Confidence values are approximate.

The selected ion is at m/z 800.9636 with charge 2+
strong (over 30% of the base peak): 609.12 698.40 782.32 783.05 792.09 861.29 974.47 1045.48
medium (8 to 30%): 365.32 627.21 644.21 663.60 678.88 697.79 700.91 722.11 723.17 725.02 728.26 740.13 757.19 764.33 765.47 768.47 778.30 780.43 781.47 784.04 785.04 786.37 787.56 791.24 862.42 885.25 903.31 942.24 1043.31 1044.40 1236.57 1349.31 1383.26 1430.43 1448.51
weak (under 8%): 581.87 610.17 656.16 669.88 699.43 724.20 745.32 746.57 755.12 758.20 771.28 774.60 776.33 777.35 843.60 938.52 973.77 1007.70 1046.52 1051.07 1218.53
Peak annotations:
- y3, 365.32
- y6, 698.40
- y7, 861.29
- y8, 974.47
- y9, 1045.48
- y12^2, 644.21
- y13^2, 700.91
- b7, 627.21
- b8, 740.13
- b9, 903.31
- b12, 1236.57
- b14, 1448.51
- b14^2, 725.02
- b7-H2O, 609.12
- b8-H2O, 722.11
- b9-H2O, 885.25
- b12-H2O, 1218.53
- parent-H2O^2, 792.09
- y6 13C, 699.43
- b8-H2O 13C, 723.17
- y7 13C, 862.42
- y9 13C, 1046.52
Best hit: EALGGQALYPHVLVK[Label:13C(6)] [confident]
Mass error: +2.9 ppm
Explained intensity: 53%
Bond coverage: 8 of 14
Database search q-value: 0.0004
Protein: Heterogeneous nuclear ribonucleoprotein U-like protein 1 (Hnrnpul1, Q8VDM6)
Residues: 362-376
Observed mass: 1599.913 Da

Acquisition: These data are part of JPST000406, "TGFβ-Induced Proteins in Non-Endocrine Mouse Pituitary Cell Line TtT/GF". The analysed material came from Mus musculus. Recorded for this sample: strain: TtT/GF; material: cultured cells; silac mix: vehicle (light) and SB431542 TGFβ receptor I inhibitor (heavy); fraction: fraction 15. Enzyme: trypsin. The measurements were made on LTQ Orbitrap. Fragment tolerance: 0.5 m/z.